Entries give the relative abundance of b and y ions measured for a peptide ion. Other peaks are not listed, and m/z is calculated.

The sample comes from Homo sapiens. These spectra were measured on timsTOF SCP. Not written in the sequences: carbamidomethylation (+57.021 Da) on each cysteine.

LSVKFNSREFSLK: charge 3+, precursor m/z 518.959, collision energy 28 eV
201.123 | 16 <b2>
428.287 | 15 <b4>
490.762 | 17 <y8²⁺>
531.291 | 9 <b9²⁺>
604.825 | 19 <b10²⁺>
623.340 | 16 <y5>
628.343 | 17 <y10²⁺>
677.878 | 100 <y11²⁺>
704.883 | 20 <b12²⁺>
721.394 | 16 <y12²⁺>
980.516 | 6 <y8>

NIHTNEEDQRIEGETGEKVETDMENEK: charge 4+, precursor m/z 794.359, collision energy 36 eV
365.193 | 40 <b3>
390.198 | 73 <y3>
466.241 | 48 <b4>
519.241 | 60 <y4>
611.785 | 71 <y10²⁺>
650.281 | 36 <y5>
709.326 | 66 <b6>
740.345 | 87 <b12²⁺>
755.341 | 48 <y13²⁺>
765.308 | 61 <y6>
768.856 | 100 <b13²⁺>
819.862 | 95 <y14²⁺>
833.377 | 34 <b14²⁺>
866.356 | 40 <y7>
883.901 | 83 <b15²⁺>
976.933 | 87 <b17²⁺>
995.399 | 18 <y8>
1094.467 | 29 <y9>

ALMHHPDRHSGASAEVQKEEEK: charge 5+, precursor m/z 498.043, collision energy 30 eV
534.241 | 65 <y4>
590.287 | 81 <b5>
662.336 | 89 <y5>
699.328 | 100 <b13²⁺>
799.368 | 77 <b15²⁺>
889.463 | 47 <y7>
948.956 | 69 <y17²⁺>

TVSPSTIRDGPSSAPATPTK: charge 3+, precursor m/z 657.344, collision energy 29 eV
288.155 | 32 <b3>
345.213 | 52 <y3>
385.208 | 33 <b4>
614.351 | 8 <y6>
642.831 | 75 <y13²⁺>
643.323 | 43 <b13²⁺>
686.372 | 52 <b7>
749.897 | 41 <y15²⁺>
772.420 | 31 <y8>
793.413 | 93 <y16²⁺>
841.939 | 13 <y17²⁺>
885.455 | 100 <y18²⁺>
957.500 | 31 <b9>

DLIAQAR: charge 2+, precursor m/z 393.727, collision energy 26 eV
229.118 | 17 <b2>
246.156 | 21 <y2>
374.215 | 21 <y3>
445.252 | 94 <y4>
541.298 | 19 <b5>
558.336 | 100 <y5>
671.420 | 16 <y6>

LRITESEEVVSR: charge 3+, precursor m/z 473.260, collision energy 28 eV
262.151 | 46 <y2>
350.703 | 41 <b6²⁺>
361.219 | 100 <y3>
460.288 | 85 <y4>
484.324 | 38 <b4>
589.330 | 81 <y5>
613.367 | 98 <b5>
700.399 | 36 <b6>
718.373 | 60 <y6>
805.405 | 33 <y7>
829.441 | 52 <b7>
934.448 | 20 <y8>
958.484 | 22 <b8>

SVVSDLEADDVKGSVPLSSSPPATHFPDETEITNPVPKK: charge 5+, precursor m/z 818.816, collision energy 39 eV
286.176 | 42 <b3>
372.261 | 83 <y3>
373.208 | 39 <b4>
488.235 | 73 <b5>
568.382 | 54 <y5>
682.425 | 79 <y6>
701.838 | 63 <b14²⁺>
730.362 | 66 <b7>
734.388 | 41 <y13²⁺>
783.472 | 39 <y7>
801.399 | 35 <b8>
807.922 | 46 <y14²⁺>
916.426 | 25 <b9>
962.494 | 33 <y17²⁺>
986.989 | 55 <b20²⁺>
1011.021 | 41 <y18²⁺>
1025.599 | 23 <y9>
1059.547 | 100 <y19²⁺>
1190.095 | 45 <y22²⁺>
1295.163 | 85 <y24²⁺>
1467.769 | 13 <y13>

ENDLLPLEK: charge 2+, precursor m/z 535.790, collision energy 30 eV
276.155 | 25 <y2>
359.120 | 41 <b3>
389.239 | 39 <y3>
472.204 | 45 <b4>
486.292 | 100 <y4>
585.288 | 22 <b5>
599.376 | 37 <y5>
682.341 | 15 <b6>
712.460 | 30 <y6>
827.487 | 42 <y7>
941.530 | 20 <y8>

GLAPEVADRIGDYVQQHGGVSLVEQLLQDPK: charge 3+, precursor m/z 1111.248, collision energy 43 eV
244.166 | 100 <y2>
339.203 | 90 <b4>
359.193 | 75 <y3>
713.401 | 54 <y13²⁺>
713.419 | 78 <y6>
753.378 | 51 <b8>
810.441 | 52 <y15²⁺>

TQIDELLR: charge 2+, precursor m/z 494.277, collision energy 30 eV
230.114 | 62 <b2>
343.198 | 83 <b3>
401.287 | 38 <y3>
458.225 | 30 <b4>
530.330 | 44 <y4>
645.357 | 100 <y5>
758.441 | 95 <y6>
886.499 | 42 <y7>

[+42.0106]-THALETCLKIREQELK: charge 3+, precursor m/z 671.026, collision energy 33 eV
260.197 | 72 <y2>
352.162 | 38 <b3>
465.246 | 52 <b4>
517.298 | 58 <y4>
773.917 | 100 <y12²⁺>
830.459 | 57 <y13²⁺>
855.367 | 39 <b7>

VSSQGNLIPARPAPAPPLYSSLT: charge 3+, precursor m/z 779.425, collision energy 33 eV
233.150 | 27 <y2>
402.198 | 34 <b4>
407.214 | 46 <y4>
459.220 | 52 <b5>
570.277 | 37 <y5>
573.263 | 30 <b6>
646.359 | 52 <b13²⁺>
686.347 | 58 <b7>
730.404 | 41 <b15²⁺>
769.422 | 23 <y15²⁺>
778.931 | 42 <b16²⁺>
780.414 | 13 <y7>
799.431 | 48 <b8>
827.457 | 48 <b17²⁺>
877.467 | 32 <y8>
883.999 | 56 <b18²⁺>
965.531 | 100 <b19²⁺>
1009.047 | 25 <b20²⁺>
1045.556 | 24 <y10>
1052.563 | 31 <b21²⁺>
1459.802 | 18 <b15>

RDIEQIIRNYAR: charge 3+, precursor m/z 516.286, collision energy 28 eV
409.219 | 72 <y3>
517.299 | 75 <y8²⁺>
569.820 | 49 <b9²⁺>
638.362 | 39 <y10²⁺>
642.321 | 39 <b5>
651.352 | 46 <b10²⁺>
686.870 | 56 <b11²⁺>
695.875 | 100 <y11²⁺>
755.405 | 34 <b6>
868.489 | 26 <b7>

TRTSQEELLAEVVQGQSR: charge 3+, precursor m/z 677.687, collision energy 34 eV
288.148 | 25 <y5²⁺>
337.683 | 3 <y6²⁺>
416.693 | 65 <b7²⁺>
446.236 | 30 <b4>
447.231 | 70 <y4>
473.235 | 56 <b8²⁺>
529.777 | 38 <b9²⁺>
565.296 | 22 <b10²⁺>
574.294 | 24 <b5>
575.290 | 100 <y5>
629.817 | 51 <b11²⁺>
674.358 | 72 <y6>
679.352 | 54 <b12²⁺>
703.337 | 31 <b6>
773.426 | 44 <y7>
832.380 | 39 <b7>
885.455 | 5 <b16²⁺>
902.469 | 68 <y8>
945.464 | 59 <b8>
973.506 | 16 <y9>
1058.548 | 38 <b9>
1086.590 | 21 <y10>
1129.585 | 15 <b10>
1258.627 | 15 <b11>
1456.764 | 6 <b13>